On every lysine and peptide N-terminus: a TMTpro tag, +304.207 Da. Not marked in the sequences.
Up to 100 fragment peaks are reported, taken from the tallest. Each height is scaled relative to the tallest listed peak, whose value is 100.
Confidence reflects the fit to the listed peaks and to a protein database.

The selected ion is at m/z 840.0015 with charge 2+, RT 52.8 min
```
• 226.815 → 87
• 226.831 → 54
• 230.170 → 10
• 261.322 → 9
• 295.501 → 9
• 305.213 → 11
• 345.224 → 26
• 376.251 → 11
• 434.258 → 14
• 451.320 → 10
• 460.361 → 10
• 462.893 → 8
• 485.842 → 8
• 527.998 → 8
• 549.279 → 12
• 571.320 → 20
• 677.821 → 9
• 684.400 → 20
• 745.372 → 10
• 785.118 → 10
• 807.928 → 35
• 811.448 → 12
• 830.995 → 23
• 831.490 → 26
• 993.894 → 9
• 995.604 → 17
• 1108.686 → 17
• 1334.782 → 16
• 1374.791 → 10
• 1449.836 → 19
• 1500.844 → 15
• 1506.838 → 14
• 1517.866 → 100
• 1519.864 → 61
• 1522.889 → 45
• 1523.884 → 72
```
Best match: EKELPEGLR, probability 98%
PTMs: only the fixed ones
Formula: C62[13C]14H129N15[15N]4O22
Error: -1.6 ppm
Explained intensity: 23%
Measured neutral mass: 1677.988 Da
Assigned peaks: 305.213 is cleaved tag, 345.224 is y3, 434.258 is b1, 571.320 is y5, 684.400 is y6, 830.995 is prec-H2O^2, 831.490 is prec-NH3^2, 995.604 is b3, 1108.686 is b4, 1334.782 is b6

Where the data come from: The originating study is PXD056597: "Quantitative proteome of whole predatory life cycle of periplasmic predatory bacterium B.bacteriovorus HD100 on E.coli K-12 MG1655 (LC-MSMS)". The sample originates from Bdellovibrio bacteriovorus HD100. Experimental condition: strain: HD100 and K-12 MG1655; material: cell pellet; genotype: wild type; medium: Ca/HEPES buffer. Digestion enzyme: trypsin. The instrument used was Orbitrap Fusion Lumos.